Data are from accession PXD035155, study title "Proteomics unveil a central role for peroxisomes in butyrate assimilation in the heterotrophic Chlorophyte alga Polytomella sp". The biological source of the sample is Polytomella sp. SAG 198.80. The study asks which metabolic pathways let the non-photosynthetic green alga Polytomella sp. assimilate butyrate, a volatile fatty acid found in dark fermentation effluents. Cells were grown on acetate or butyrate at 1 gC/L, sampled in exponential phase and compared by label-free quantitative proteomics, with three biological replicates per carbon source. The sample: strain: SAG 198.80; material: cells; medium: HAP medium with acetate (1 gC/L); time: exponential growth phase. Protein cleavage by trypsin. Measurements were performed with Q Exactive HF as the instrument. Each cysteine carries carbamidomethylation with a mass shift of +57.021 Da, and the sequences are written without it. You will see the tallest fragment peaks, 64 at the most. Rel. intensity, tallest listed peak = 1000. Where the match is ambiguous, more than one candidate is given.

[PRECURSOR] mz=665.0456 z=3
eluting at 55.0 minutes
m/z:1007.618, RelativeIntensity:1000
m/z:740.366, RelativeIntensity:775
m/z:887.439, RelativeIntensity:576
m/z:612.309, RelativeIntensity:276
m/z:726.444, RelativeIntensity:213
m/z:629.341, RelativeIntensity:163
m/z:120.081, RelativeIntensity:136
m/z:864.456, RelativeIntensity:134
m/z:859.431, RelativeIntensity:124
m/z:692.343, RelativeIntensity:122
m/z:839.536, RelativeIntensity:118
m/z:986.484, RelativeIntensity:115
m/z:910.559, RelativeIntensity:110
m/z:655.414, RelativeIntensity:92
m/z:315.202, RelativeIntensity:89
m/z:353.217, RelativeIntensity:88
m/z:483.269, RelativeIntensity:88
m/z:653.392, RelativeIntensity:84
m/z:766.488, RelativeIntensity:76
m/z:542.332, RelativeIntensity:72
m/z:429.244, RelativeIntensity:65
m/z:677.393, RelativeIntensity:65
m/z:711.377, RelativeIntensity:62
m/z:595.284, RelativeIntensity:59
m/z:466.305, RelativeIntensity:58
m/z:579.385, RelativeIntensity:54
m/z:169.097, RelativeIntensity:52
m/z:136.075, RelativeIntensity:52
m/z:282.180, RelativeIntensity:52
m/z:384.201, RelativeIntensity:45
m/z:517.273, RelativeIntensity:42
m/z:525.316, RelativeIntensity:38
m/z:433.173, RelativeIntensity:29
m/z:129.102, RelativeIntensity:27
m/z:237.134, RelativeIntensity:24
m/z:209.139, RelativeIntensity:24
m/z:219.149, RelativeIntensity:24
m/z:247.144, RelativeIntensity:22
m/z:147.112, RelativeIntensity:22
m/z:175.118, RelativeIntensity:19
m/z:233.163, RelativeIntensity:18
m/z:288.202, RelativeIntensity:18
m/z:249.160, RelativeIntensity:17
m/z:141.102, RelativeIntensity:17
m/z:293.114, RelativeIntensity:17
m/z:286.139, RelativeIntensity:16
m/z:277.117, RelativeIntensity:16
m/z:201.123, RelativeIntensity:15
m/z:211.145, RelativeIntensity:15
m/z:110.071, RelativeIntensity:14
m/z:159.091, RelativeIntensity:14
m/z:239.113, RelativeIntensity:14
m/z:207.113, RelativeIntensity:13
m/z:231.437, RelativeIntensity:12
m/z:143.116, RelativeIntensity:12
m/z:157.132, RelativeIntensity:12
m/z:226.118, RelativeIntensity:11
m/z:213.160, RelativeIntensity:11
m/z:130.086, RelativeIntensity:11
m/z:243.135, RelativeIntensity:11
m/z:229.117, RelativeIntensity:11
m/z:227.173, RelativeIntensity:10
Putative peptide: HVFVEQFVPAIAILNPAK - firm
Molecular formula: C96H149N23O23 | Error: -2.4 ppm | Intensity explained: 74% | Cleavages seen: 15 of 17 | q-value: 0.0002 | Source protein: Dynamin stalk domain-containing protein (PPAR00522_LOCUS448, A0A7S0Y764) | Protein positions: 74-91 | Neutral mass: 1992.115 Da | Residues whose order the peaks leave open: H1-V2, P16-A17
Peak annotations: 110.071 Imm-H, 120.081 Imm-F, 129.102 y1-H2O+, 130.086 y1-NH3+, 141.102 internal-PA-CO, 147.112 y1+, 169.097 internal-PA, 201.123 y2-NH3+, 209.139 a2+, 219.149 internal-VF-CO, 227.173 internal-IL, 229.117 internal-VE, 237.134 b2+, 247.144 internal-VF, 282.180 internal-PAI, 315.202 y3+, 353.217 internal-PAIA, 384.201 b3+, 429.244 y4+, 483.269 b4+, 542.332 y5+, 579.385 internal-PAIAIL, 612.309 b5+, 655.414 y6+, 726.444 y7+, 740.366 b6+, 839.536 y8+, 887.439 b7+, 910.559 y9+, 1007.618 y10+